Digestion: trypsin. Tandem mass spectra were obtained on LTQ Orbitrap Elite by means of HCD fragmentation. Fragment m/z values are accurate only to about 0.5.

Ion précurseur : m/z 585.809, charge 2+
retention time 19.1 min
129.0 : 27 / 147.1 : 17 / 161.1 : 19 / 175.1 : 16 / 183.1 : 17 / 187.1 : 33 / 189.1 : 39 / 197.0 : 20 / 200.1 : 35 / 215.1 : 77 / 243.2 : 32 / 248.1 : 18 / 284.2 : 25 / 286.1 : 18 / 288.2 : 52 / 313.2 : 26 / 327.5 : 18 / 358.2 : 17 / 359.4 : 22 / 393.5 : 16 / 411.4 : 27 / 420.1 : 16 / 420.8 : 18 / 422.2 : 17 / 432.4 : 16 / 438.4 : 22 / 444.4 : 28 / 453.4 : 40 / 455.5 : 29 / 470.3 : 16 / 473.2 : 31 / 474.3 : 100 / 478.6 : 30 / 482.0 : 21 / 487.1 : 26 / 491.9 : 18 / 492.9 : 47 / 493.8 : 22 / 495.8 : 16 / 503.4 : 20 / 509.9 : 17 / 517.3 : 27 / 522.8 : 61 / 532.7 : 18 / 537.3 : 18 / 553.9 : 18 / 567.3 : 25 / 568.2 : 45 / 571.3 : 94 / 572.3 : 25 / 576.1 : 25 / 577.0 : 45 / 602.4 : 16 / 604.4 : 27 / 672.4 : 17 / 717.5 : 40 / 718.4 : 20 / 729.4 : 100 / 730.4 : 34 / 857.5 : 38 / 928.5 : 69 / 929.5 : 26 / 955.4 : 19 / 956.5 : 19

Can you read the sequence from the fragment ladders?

Precursor record: m/z 585.809 | charge 2+ | neutral mass 1169.603 Da.

With water plus a proton (19.018) as the starting point, the y ladder from the C-terminus reads:
y1 175.1: +156.1 = R
y2 288.2: +113.1 = L/I
y? 474.3: +186.1 = a gap that fits W, or A + D, or E + G, or S + V (order open)
y? 571.3: +97.0 = P
y? 672.4: +101.1 = T
y? 729.4: +57.0 = G
y? 857.5: +128.1 = K/Q
y? 928.5: +71.0 = A
Step from the final y ion to the whole peptide (MH+): 242.1 = a gap that fits E + L/I, or K/Q + N (order open)

Sequence with mass gaps: [gap 242.1]A(K/Q)GTP[gap 186.1]LR. I and L are not distinguished.

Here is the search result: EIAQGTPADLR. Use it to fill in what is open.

EI weighs 242.127, for the gap of 242.1.
AD weighs 186.064, for the gap of 186.1.
Peptide mass: 1169.604 Da (calculated).

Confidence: 99%
Peak annotations:
729.4	y7
474.3	y4
571.3	y5
215.1	a2
928.5	y9
288.2	y2
577.0	prec-H2O++
857.5	y8
730.4	y7 M+1
243.2	b2
929.5	y9 M+1
572.3	y5 M+1
286.1	a3 or y5++
672.4	y6
175.1	y1